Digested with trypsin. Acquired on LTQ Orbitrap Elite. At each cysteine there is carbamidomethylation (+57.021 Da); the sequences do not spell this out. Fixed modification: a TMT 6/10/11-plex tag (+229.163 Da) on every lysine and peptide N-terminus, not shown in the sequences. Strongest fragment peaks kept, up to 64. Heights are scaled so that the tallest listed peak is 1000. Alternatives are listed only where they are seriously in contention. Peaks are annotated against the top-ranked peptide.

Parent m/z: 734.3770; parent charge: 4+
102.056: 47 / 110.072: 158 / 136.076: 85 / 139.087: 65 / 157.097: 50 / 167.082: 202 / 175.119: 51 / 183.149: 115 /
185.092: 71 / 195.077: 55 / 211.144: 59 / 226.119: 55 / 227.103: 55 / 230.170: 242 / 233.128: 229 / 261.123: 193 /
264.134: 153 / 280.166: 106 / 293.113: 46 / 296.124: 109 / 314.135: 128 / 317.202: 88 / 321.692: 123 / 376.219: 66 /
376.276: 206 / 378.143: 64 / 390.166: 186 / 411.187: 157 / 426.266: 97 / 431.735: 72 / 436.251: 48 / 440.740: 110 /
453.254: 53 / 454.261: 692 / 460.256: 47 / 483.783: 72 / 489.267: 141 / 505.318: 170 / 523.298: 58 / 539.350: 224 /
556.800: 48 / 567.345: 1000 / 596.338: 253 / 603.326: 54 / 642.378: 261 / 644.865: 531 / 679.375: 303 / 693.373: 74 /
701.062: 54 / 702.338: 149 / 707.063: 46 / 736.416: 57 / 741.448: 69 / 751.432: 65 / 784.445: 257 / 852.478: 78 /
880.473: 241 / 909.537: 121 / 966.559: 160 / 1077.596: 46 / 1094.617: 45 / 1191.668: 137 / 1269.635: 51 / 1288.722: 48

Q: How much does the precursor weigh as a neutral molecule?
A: 2933.479 Da, i.e. (m/z − 1.00728) × 4.

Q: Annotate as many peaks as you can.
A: 376.276 -> y1 +K | 505.318 -> y2 +E | 642.378 -> y3 +H | 321.692 -> y3^2+ | 741.448 -> y4 +V | 909.537 -> y6 +PA | 966.559 -> y7 +G | 483.783 -> y7^2+ | 1094.617 -> y8 +Q | 1191.668 -> y9 +P | 596.338 -> y9^2+ | 1288.722 -> y10 +P | 644.865 -> y10^2+ | 317.202 -> b1 +S | 454.261 -> b2 +H | 567.345 -> b3 +I | 751.432 -> b5 +PS | 376.219 -> b5^2+ | 880.473 -> b6 +E | 440.740 -> b6^2+ | 489.267 -> b7^2+ +P | 1269.635 -> b9 +YE | 1077.596 -> y8-NH3 | 679.375 -> y11-H3PO4^2+ | 784.445 -> y13-H3PO4^2+ | 436.251 -> b2-H2O | 431.735 -> b6-H2O^2+ | 426.266 -> a2 | 539.350 -> a3 | 852.478 -> a6 | 157.097 -> PS-CO internal | 167.082 -> PS-H2O internal | 183.149 -> IP-CO internal | 185.092 -> PS internal | 211.144 -> IP internal | 226.119 -> PQ internal | 227.103 -> EP internal | 233.128 -> PY-CO internal | 261.123 -> PY internal | 293.113 -> YE internal | 296.124 -> PSE-H2O internal | 314.135 -> PSE internal | 378.143 -> PIS(+79.97) internal | 390.166 -> EPY internal | 411.187 -> PSEP internal | 102.056 -> imm(E) | 110.072 -> imm(H) | 136.076 -> imm(Y) | 230.170 -> tag ion

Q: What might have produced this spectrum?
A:
1) SHIPSEPYEPIS(+79.97)PPQGPAVHEK, 0.99

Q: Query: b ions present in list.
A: b1, b2, b3, b5, b6, b7 and b9.

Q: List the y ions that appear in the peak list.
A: y1, y2, y3, y4, y6, y7, y8, y9 and y10.

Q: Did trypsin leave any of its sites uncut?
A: None present.